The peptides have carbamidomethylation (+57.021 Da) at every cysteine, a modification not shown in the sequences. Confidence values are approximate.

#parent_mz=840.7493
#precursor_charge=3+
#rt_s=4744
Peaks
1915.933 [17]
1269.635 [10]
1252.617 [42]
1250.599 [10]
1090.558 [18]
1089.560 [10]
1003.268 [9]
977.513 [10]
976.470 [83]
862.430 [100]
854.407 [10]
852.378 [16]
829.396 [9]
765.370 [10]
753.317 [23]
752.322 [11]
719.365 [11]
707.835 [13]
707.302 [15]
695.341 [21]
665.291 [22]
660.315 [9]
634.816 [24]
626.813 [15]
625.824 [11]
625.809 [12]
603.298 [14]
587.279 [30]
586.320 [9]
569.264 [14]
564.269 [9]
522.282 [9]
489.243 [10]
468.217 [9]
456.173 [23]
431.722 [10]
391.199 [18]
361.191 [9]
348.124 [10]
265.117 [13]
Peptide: EYYLNSVANTIYLNPAGDLDFK
Probability: 0.90
Other contenders: none
Mods: none | Formula: C116H170N26O37 | Theoretical neutral mass: 2519.2220 Da | Precursor error: +1.6 ppm | Matched intensity: 59% | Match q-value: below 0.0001 | Residues the ladder does not order: E1-Y3, N5-I11, A16-D18, L19-K22
Labelled peaks: 862.430 [y8] | 976.470 [y9] | 1252.617 [y11] | 753.317 [b6-NH3] | 456.173 [b3] | 665.291 [b5-H2O] | 391.199 [y3-H2O] | 852.378 [b7-NH3] | 626.813 [y11++] | 569.264 [b4] | 265.117 [a2] | 752.322 [b6-H2O] | 1250.599 [b11-H2O] | 765.370 [y7] | 431.722 [y8++] | 1089.560 [y10] | 522.282 [y4]

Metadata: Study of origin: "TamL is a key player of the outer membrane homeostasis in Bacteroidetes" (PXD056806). Taxonomy: Flavobacterium johnsoniae. The sample: medium: CYE medium. The digesting enzyme was trypsin. Acquired on timsTOF Pro.